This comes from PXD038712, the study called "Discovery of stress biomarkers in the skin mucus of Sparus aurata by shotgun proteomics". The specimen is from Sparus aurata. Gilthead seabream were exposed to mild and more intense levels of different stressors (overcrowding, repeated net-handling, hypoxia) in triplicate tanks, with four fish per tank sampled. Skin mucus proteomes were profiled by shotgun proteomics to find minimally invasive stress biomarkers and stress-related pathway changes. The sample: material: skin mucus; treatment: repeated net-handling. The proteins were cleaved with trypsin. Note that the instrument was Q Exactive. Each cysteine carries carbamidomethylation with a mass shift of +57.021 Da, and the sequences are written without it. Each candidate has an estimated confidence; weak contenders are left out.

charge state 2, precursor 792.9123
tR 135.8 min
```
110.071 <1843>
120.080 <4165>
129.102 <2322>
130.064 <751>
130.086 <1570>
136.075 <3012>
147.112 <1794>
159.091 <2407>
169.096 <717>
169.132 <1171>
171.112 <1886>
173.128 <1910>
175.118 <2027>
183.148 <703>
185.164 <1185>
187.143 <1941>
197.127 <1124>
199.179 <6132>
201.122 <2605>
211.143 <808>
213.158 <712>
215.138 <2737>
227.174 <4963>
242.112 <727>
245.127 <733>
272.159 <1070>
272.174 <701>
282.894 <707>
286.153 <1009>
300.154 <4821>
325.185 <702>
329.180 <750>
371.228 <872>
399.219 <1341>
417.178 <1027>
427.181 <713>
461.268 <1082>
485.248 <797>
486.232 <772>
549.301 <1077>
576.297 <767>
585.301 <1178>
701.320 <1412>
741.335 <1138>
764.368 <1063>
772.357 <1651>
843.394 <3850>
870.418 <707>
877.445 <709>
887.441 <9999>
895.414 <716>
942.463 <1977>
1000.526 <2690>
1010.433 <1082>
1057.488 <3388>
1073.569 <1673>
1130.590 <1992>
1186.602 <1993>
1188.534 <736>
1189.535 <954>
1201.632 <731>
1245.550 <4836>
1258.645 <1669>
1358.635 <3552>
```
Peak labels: y1-H2O (129.10), y1-NH3 (130.09), y1 (147.11), W immonium (159.09), a3 (272.16), b3 (300.15), a4 (371.23), b4 (399.22), internal-PVDD (427.18), y4 (461.27), y5 (576.30), b5 (585.30), y8-NH3 (870.42), y8 (887.44), y9 (1000.53), y10 (1186.60)
Possible sequences:
- ADLVWLPVDDSNLK [fairly confident]
Calculated monoisotopic mass: 1583.8195 Da; Mass error: -6.0 ppm; Matched intensity: 30%; Protein's organism: Sparus aurata
Likely also present: IIIGMDVAASEFYR/2 at m/z 792.91, with y1 (175.12), b2 (227.17), y3 (485.25), y5 (701.32), y6 (772.36), y7 (843.39), y8 (942.46), y9 (1057.49), y10 (1188.53), y11 (1245.55), y12 (1358.64)